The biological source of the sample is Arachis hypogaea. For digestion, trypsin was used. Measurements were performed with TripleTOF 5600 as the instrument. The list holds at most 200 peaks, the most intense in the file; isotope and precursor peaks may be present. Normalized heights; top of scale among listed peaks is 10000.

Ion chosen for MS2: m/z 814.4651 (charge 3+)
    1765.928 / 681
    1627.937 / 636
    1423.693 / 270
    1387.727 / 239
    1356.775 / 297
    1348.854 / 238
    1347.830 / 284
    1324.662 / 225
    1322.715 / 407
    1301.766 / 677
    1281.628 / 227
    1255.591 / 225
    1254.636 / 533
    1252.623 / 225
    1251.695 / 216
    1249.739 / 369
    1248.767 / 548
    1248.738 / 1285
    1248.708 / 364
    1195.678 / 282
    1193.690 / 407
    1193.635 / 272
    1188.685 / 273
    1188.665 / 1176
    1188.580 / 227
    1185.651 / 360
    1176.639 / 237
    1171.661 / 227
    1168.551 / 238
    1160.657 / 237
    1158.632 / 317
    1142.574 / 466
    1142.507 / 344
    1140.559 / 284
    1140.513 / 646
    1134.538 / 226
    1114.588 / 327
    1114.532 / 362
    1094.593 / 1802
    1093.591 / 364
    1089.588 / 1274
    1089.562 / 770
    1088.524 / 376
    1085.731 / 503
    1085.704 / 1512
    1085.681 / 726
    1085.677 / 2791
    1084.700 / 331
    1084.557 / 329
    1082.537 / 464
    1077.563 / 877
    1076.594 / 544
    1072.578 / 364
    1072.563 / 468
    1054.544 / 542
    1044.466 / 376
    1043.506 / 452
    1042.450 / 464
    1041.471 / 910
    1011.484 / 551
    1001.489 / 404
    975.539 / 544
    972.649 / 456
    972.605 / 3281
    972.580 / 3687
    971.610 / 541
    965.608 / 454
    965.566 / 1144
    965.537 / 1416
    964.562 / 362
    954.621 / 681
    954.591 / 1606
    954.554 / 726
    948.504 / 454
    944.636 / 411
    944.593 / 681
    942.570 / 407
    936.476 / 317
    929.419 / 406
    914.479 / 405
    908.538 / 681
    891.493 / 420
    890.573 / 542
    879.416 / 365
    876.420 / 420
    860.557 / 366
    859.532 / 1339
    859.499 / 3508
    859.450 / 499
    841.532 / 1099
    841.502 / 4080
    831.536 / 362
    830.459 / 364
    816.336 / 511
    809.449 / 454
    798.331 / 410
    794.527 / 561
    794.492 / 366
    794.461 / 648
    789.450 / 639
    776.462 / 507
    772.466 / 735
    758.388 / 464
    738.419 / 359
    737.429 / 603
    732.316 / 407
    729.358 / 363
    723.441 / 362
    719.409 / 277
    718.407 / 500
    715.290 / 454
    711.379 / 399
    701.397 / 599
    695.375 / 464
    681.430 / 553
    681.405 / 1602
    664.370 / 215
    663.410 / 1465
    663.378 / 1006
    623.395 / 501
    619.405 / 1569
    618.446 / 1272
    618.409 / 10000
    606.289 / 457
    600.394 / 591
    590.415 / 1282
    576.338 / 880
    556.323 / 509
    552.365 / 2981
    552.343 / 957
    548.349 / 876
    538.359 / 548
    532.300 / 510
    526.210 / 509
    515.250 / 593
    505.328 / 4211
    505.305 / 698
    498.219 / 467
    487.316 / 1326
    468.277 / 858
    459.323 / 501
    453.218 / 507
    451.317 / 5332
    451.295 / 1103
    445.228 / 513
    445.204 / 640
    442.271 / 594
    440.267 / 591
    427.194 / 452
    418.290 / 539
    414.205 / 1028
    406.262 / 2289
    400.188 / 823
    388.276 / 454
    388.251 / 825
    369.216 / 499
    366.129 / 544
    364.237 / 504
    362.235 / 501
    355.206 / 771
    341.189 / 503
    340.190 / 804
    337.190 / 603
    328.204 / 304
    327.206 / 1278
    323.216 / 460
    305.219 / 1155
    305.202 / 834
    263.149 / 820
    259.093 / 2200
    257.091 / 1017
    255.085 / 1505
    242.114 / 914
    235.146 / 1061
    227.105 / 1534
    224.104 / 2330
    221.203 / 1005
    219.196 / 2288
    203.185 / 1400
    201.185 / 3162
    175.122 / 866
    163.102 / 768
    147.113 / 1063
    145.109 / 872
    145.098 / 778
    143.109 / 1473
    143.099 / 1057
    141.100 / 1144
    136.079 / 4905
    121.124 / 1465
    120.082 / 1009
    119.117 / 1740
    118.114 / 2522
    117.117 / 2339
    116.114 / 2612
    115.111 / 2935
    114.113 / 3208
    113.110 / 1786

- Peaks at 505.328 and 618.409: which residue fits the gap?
  Gap 113.081: leucine or isoleucine (L/I), residue mass 113.084.

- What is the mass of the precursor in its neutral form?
  2440.373 Da, which is the difference m/z − 1.00728 multiplied by 3.

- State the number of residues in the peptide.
  Its length is 17 residues.

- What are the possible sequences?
  1. (itraq8)-TVLPGSILYVEGNLETK(itraq8), probability 99%

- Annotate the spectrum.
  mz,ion
618.409,b3
451.317,y1
505.328,b2
841.502,b6-H2O
972.605,b7
114.113,reporter ion
552.365,y2
115.111,reporter ion
116.114,reporter ion
118.114,reporter ion
117.117,reporter ion
224.104,int(PGS-H2O)
406.262,b1
1094.593,y7
113.110,reporter ion
119.117,reporter ion
954.591,b7-H2O
681.405,y3
663.410,y3-H2O
859.532,b6
487.316,b2-H2O
1248.738,b9
590.415,a3
965.566,y6
242.114,int(PGS)
1077.563,y7-NH3
468.277,int(PGSIL)
1085.681,b8
908.538,y5
600.394,b3-H2O
1076.594,y7-H2O
891.493,y5-NH3
1249.739,b9 iso1
794.492,y4
1347.830,b10
1176.639,y8-NH3
664.370,y3-NH3

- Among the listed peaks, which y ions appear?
  y1, y2, y3, y4, y5, y6 and y7.

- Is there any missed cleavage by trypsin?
  Count: 0.

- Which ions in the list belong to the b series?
  b1, b2, b3, b6, b7, b8, b9 and b10.

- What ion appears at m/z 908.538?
  The peak at m/z 908.538 is assigned to y5, which represents the last 5 residues (NLETK), charge 1+.